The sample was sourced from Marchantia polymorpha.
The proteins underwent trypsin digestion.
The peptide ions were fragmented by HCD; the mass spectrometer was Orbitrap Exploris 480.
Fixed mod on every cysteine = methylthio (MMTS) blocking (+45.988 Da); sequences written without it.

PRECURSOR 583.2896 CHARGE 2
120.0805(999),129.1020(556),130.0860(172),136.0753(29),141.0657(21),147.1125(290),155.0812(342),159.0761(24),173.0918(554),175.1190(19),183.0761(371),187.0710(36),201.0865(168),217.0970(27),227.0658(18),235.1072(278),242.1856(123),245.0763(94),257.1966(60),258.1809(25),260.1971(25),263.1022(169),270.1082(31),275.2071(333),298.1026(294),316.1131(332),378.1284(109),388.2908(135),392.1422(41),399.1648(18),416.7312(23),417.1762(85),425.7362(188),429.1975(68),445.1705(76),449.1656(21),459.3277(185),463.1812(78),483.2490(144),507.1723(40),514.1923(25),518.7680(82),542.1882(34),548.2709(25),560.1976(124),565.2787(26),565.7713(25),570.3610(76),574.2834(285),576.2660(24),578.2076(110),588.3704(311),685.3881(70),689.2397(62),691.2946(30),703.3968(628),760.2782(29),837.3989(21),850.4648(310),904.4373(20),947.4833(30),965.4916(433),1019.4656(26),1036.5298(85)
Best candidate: EADFDEALKK
How sure: near certain, 99%
Other candidates: -
Modified residues: none | Chemical formula: C51H80N12O19 | Monoisotopic mass: 1164.5663 Da | Bonds covered: 9 of 9 | Observed mass: 1164.565 Da
Ion assignments: 120.0805 = Imm-F; 129.1020 = y1-H2O; 130.0860 = y1-NH3; 147.1125 = y1; 159.0761 = int AD-CO; 173.0918 = a2; 183.0761 = b2-H2O; 187.0710 = int AD; 201.0865 = b2; 227.0658 = int DE-H2O; 235.1072 = int DF-CO; 242.1856 = int LK; 245.0763 = int DE; 257.1966 = y2-H2O; 258.1809 = y2-NH3; 263.1022 = int DF; 275.2071 = y2; 298.1026 = b3-H2O; 316.1131 = b3; 378.1284 = int DFD; 388.2908 = y3; 392.1422 = int FDE; 416.7312 = y7-H2O^2; 425.7362 = y7^2; 429.1975 = int DEAL; 445.1705 = b4-H2O; 449.1656 = int ADFD; 459.3277 = y4; 463.1812 = b4; 483.2490 = y8^2; 507.1723 = int DFDE; 518.7680 = y9^2; 560.1976 = b5-H2O; 570.3610 = y5-H2O; 574.2834 = precursor-H2O^2; 578.2076 = b5; 588.3704 = y5; 685.3881 = y6-H2O; 689.2397 = b6-H2O; 703.3968 = y6; 760.2782 = b7-H2O; 850.4648 = y7; 947.4833 = y8-H2O; 965.4916 = y8; 1019.4656 = b9; 1036.5298 = y9